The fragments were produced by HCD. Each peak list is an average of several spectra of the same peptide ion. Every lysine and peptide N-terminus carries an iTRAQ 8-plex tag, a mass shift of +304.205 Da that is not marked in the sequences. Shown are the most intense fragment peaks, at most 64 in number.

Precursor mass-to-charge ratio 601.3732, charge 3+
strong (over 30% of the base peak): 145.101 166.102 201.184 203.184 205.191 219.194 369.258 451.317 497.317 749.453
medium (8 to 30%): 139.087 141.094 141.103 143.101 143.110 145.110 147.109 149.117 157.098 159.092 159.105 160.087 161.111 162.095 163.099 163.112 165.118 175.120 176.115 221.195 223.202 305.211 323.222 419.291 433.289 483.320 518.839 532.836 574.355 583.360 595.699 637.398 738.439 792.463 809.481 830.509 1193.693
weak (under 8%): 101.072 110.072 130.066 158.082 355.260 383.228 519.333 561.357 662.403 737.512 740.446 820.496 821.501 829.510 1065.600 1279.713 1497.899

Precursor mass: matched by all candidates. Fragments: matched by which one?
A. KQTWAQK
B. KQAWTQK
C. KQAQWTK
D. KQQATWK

Option D, KQQATWK. Matching b and y ions: 5 for A, 5 for B, 7 for C and 11 for D.

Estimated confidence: 99%
Assignments: 451.317 y1; 637.398 y2; 738.439 y3; 809.481 y4; 1065.600 y6; 737.512 b1; 369.258 b1 2+; 433.289 b2 2+; 497.317 b3 2+; 532.836 b4 2+; 583.360 b5 2+; 574.355 b5-H2O 2+; 595.699 prec-NH3 3+; 101.072 Q immonium; 159.092 W immonium; 305.211 whole tag